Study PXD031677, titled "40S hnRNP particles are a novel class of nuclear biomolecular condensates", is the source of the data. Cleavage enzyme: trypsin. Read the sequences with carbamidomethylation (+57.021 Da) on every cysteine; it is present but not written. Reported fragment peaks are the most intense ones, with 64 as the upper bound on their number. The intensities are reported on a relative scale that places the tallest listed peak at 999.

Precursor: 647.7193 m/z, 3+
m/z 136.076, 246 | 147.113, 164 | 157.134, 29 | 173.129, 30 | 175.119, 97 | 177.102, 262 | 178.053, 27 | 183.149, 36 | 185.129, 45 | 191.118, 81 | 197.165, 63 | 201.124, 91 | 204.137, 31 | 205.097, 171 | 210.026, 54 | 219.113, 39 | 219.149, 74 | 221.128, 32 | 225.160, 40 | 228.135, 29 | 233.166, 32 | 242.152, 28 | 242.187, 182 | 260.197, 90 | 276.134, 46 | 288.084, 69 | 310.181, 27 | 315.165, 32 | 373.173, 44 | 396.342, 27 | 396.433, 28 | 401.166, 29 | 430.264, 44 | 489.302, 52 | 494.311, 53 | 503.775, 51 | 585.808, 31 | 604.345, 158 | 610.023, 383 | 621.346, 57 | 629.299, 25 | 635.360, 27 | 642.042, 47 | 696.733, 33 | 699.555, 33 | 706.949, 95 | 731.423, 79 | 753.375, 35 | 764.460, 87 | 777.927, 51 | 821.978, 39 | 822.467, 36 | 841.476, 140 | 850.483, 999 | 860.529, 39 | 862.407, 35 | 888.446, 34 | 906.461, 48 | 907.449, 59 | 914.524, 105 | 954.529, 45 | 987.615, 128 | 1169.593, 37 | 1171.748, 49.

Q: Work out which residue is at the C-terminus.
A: Lysine [K].

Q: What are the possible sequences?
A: LKGDDLQAIKKELTQIK 99%

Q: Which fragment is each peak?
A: 147.113 (y1), 157.134 (int. AI-CO), 185.129 (int. AI), 225.160 (b2-NH3), 242.187 (b2), 260.197 (y2), 288.084 (int. GDD), 401.166 (int. GDDL), 430.264 (y7^2), 489.302 (y4), 494.311 (y8^2), 610.023 (y16^3), 642.042 (parent-NH3^3), 706.949 (y12^2), 731.423 (y6), 753.375 (b7-NH3), 764.460 (y13^2), 821.978 (y14^2), 841.476 (b15^2), 850.483 (y15^2), 914.524 (y16^2), 954.529 (b9), 987.615 (y8), 1171.748 (y10)